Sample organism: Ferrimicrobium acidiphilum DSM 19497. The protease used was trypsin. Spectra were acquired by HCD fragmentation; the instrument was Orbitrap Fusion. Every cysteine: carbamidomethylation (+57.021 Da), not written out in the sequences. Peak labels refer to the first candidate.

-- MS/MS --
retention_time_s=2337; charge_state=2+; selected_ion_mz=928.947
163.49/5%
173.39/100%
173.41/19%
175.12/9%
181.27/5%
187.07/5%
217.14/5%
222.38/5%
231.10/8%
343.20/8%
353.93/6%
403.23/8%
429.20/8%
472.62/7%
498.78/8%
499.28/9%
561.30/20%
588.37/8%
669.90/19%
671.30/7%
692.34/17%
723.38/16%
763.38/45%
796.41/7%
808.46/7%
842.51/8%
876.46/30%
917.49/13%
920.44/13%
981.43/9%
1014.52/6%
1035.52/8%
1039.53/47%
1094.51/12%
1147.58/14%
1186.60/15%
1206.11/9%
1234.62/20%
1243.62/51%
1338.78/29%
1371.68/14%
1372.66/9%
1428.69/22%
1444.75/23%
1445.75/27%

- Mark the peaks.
  y(1)+	175.12
y(3)+	403.23
y(5)+	561.30
y(6)+	692.34
y(7)+	763.38
y(8)+	876.46
y(9)+	1039.53
y(10)+	1186.60
y(11)+	1243.62
y(12)+	1371.68
y(13)+	1428.69
b(4)+	429.20
b(7)+	671.30
b(9)+	981.43
b(10)+	1094.51
parent-NH3++	920.44
int(GE)	187.07

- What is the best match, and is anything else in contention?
  IGEEGQGFYIAMGTLDR [99%]

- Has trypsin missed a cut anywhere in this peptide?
  None were missed.